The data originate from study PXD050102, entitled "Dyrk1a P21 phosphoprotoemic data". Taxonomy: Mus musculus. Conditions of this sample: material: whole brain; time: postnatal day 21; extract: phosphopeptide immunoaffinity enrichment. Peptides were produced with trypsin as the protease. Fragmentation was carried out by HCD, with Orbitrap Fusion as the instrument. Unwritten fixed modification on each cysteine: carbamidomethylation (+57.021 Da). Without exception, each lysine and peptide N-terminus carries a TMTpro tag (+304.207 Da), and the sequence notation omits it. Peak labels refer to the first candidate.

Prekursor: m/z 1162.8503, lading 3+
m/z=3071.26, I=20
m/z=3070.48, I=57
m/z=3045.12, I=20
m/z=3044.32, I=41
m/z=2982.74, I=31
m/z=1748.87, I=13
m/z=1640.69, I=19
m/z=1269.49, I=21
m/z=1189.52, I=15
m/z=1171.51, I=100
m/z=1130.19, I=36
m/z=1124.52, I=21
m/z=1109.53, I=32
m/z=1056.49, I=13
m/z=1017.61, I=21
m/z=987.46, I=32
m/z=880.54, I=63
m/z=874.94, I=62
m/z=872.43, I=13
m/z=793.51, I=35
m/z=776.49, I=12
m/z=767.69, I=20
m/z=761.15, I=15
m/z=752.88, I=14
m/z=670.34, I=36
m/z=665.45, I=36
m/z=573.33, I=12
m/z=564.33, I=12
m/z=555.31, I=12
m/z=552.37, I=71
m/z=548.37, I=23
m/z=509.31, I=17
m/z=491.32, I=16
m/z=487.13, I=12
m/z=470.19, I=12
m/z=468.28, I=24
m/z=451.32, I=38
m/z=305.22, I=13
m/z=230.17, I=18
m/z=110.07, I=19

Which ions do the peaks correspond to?
451.32 [y1], 552.37 [y2], 665.45 [y3], 793.51 [y4], 880.54 [y5], 1017.61 [y6], 509.31 [y6++], 573.33 [y7++], 752.88 [y10++], 1748.87 [y12], 874.94 [y12++], 1109.53 [y16++], 468.28 [b1], 555.31 [b2], 670.34 [b3], 872.43 [b5], 987.46 [b6], 1269.49 [b8], 776.49 [y4-NH3], 564.33 [y7-H2O++], 1056.49 [b7-H3PO4], 1171.51 [b8-H3PO4], 1640.69 [b12-H3PO4], 1130.19 [precursor-H3PO4+++], 470.19 [internal PENE], 110.07 [imm. H], 305.22 [intact tag]

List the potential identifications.
YSDTTDS[Phospho]DPENEPFDEDQHSQITK (very high, 99%)